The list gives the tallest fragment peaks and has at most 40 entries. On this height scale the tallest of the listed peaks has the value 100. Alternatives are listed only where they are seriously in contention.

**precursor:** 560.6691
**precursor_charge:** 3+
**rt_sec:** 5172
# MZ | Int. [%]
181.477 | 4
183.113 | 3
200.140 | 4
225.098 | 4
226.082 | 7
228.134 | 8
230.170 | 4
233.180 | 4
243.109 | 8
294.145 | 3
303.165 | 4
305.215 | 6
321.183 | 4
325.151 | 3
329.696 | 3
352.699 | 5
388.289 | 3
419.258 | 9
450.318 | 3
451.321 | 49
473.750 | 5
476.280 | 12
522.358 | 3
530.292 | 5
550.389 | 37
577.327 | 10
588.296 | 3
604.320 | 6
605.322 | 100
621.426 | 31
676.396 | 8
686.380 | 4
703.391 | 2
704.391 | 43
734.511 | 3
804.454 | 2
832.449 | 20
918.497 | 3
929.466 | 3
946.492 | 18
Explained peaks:
451.321: y1
550.389: y2
621.426: y3
734.511: y4
419.258: b1
476.280: b2
605.322: b3
704.391: b4
832.449: b5
946.492: b6
588.296: b3-NH3
686.380: b4-H2O
929.466: b6-NH3
577.327: a3
676.396: a4
804.454: a5
918.497: a6
200.140: internal VQ-CO
228.134: internal VQ
243.109: internal QN
305.215: tag ion
Peptide: (+304.21)-NGEVQNLAVK(+304.21)
Conf.: 0.99
Modifications: a TMTpro tag on the N-terminus and a TMTpro tag on K10 | Molecular formula: C61[13C]14H128N16[15N]4O22 | Calculated mass: 1678.9863 Da | Intensity explained: 84% | Backbone bonds with an ion: 9 of 9 | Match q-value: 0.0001

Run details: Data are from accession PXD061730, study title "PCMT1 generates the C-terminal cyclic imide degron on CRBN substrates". Species listed for the study: Homo sapiens and Mus musculus. Conditions of this sample: run type: fraction series; material: hippocampus; tmt channels: wild type and Crbn knockout mice (4 each); fraction: 7. Digestion protease: trypsin. Spectra were recorded on Orbitrap Eclipse using HCD fragmentation.